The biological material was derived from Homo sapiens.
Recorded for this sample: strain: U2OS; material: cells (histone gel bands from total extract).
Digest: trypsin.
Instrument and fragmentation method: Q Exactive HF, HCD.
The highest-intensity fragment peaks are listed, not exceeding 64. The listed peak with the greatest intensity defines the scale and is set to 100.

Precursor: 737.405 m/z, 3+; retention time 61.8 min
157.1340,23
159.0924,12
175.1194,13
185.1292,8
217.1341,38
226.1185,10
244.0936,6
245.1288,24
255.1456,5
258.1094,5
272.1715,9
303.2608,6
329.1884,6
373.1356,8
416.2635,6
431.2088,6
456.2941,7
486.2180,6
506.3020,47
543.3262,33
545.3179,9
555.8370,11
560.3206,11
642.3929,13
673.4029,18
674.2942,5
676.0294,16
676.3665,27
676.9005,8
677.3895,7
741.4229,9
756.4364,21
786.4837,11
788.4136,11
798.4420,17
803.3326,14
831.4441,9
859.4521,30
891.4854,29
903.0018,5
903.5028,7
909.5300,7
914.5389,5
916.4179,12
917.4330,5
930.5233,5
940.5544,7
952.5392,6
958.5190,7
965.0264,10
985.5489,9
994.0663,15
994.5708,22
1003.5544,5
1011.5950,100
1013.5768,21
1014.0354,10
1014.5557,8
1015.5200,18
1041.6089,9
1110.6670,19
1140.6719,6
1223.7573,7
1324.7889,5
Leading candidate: ALPFWNEEIVPQIKEGK(prop)R - 85%
Modifications: propionylation on K17; Formula: C103H160N26O28; Calculated mass: 2209.1895 Da; Bonds covered: 14 of 17; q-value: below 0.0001; Measured neutral mass: 2209.193 Da
Assigned peaks: 1011.5950 y8+, 506.3020 y8++, 217.1341 internal PF-CO, 891.4854 y14++, 676.3665 y16+++ isotope, 245.1288 internal PF, 157.1340 a2+, 994.5708 y8-NH3+, 1110.6670 y9+, 673.4029 y5+, 798.4420 y13++, 676.0294 y16+++, 175.1194 y1+, 159.0924 immonium W, 786.4837 y6+, 555.8370 y9++, 965.0264 y15++, 226.1185 internal PQ, 741.4229 y12++, 676.9005 y11++, 373.1356 internal NEE, 185.1292 b2+, 1223.7573 y10+, 486.2180 internal NEEI, 431.2088 internal PFW, 416.2635 y3+, 244.0936 internal NE, 674.2942 internal PFWNE, 914.5389 y7+